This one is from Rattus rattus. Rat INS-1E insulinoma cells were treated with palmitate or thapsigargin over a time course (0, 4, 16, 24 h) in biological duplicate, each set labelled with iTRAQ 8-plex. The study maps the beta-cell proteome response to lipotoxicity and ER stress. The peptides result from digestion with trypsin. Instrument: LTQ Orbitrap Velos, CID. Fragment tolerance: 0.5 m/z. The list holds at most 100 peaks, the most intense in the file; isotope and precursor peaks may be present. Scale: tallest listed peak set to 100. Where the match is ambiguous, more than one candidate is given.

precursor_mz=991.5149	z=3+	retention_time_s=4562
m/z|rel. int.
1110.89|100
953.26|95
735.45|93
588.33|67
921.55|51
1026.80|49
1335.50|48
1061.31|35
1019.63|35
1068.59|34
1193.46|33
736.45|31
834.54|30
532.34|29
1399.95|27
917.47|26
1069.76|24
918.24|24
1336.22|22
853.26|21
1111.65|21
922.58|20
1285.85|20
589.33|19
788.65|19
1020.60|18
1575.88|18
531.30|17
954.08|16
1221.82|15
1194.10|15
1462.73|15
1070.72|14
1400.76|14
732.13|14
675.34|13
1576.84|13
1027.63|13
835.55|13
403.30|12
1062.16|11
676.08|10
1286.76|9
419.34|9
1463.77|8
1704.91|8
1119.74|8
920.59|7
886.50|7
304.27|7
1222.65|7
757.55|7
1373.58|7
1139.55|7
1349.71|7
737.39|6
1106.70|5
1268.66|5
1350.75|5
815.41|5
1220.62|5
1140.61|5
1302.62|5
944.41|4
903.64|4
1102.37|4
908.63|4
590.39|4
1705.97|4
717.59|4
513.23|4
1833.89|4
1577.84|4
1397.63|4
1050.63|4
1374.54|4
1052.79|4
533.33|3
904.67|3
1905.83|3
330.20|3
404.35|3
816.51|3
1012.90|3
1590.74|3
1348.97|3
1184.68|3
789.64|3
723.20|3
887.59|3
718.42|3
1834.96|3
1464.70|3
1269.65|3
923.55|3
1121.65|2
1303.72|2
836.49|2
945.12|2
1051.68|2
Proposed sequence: (+304.21)-NLPQYVSNELLEEAFSVFGQVER (confidence 99%)
Monoisotopic mass: 2971.5234 Da | Precursor error: -0.2 ppm | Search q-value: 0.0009 | Protein match: Non-POU domain-containing octamer-binding protein (Nono, Q5FVM4) | Stretches of unproven order: P3-Q4
Annotated peaks: 304.27 is y2; 403.30 is y3; 531.30 is y4; 588.33 is y5; 735.45 is y6; 834.54 is y7; 921.55 is y8; 1068.59 is y9; 1139.55 is y10; 1268.66 is y11; 1397.63 is y12; 419.34 is b1; 532.34 is b2; 757.55 is b4; 920.59 is b5; 1019.63 is b6; 1106.70 is b7; 1220.62 is b8; 1349.71 is b9; 1462.73 is b10; 732.13 is b10^2; 1575.88 is b11; 788.65 is b11^2; 1704.91 is b12; 853.26 is b12^2; 1833.89 is b13; 917.47 is b13^2; 953.26 is b14^2; 1026.80 is b15^2; 1119.74 is b17^2; 1193.46 is b18^2; 1221.82 is b19^2; 1285.85 is b20^2; 1335.50 is b21^2; 1399.95 is b22^2; 513.23 is y4-H2O; 1050.63 is y9-H2O; 1121.65 is y10-H2O; 908.63 is b13-H2O^2; 1061.31 is b16-H2O^2; 1110.89 is b17-H2O^2; 404.35 is y3 13C; 533.33 is b2 13C; 589.33 is y5 13C; 736.45 is y6 13C; 835.55 is y7 13C; 922.58 is y8 13C; 1020.60 is b6 13C; 1051.68 is y9-H2O 13C; 1069.76 is y9 13C; 1140.61 is y10 13C; 1269.65 is y11 13C; 1350.75 is b9 13C; 1463.77 is b10 13C; 1576.84 is b11 13C; 1705.97 is b12 13C; 1834.96 is b13 13C